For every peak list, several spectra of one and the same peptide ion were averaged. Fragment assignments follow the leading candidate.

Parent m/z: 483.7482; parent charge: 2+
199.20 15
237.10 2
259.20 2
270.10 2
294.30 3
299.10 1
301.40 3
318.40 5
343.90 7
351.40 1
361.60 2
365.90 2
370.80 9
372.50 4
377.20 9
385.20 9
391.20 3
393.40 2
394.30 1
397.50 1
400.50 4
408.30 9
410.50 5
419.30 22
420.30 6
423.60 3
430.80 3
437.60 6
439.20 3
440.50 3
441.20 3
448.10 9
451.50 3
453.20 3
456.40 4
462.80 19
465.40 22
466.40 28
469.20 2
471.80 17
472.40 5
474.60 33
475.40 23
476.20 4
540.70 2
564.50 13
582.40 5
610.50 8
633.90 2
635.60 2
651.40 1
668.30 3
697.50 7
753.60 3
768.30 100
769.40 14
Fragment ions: 199.20 b2, 270.10 b3, 318.40 y3, 385.20 b4, 419.30 y4, 420.30 y4 isotope, 474.60 precursor-H2O++, 582.40 y5, 697.50 y6, 768.30 y7, 769.40 y7 isotope
Peptide matches: {"VVADYTNGK": 0.99}
Formula: C42H67N11O15 | Calculated mass: 965.4818 Da | Intensity explained: 46% | Source protein: Probable quinone oxidoreductase (zta1, O74489) | Residues: 198-206 | Taxon: Schizosaccharomyces pombe | Order not fixed by the main ion series: N7-K9

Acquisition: Material from Schizosaccharomyces pombe was analysed. Tandem mass spectra were obtained by CID. Fragments were measured at unit resolution, so match them within 0.5 m/z.